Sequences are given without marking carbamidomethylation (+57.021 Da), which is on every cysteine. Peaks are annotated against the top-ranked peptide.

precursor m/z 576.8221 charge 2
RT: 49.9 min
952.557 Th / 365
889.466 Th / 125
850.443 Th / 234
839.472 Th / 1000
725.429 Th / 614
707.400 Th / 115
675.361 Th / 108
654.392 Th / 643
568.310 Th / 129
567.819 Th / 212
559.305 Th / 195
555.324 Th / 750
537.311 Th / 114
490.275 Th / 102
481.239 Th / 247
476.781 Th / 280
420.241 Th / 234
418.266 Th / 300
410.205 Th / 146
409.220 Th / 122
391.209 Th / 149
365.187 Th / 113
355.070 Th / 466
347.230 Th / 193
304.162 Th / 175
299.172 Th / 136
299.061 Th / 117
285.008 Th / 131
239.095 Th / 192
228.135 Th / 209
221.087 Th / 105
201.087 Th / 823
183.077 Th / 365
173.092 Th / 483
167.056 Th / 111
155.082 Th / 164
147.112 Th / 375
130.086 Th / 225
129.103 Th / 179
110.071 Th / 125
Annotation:
- y1, 147.112
- y3, 347.230
- y4, 418.266
- y5, 555.324
- y6, 654.392
- y7, 725.429
- y8, 839.472
- y8^2, 420.241
- y9, 952.557
- y9^2, 476.781
- b2, 201.087
- y1-18, 129.103
- y1-17, 130.086
- y5-18, 537.311
- b2-18, 183.077
- b4-18, 410.205
- b5-18, 481.239
- a2, 173.092
- precursor-18^2, 567.819
- precursor-17^2, 568.310
- int(LN), 228.135
- int(ALN), 299.172
- int(VHAT), 409.220
- imm(H), 110.071
Best hit: EALNAVHATVK - 0.99
PTMs: none; Precursor mass error: -0.2 ppm; Share of listed intensity explained: 76%; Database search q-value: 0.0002; From protein: Glycerol-3-phosphate dehydrogenase, mitochondrial (GUT2, P32191); Position in protein: 610-620; Protein's organism: Saccharomyces cerevisiae

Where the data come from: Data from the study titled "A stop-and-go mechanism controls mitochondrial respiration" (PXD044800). Derived from Saccharomyces cerevisiae. The sample: material: mitochondria. The proteins had been digested by trypsin. The peptides were measured on Orbitrap Exploris 480.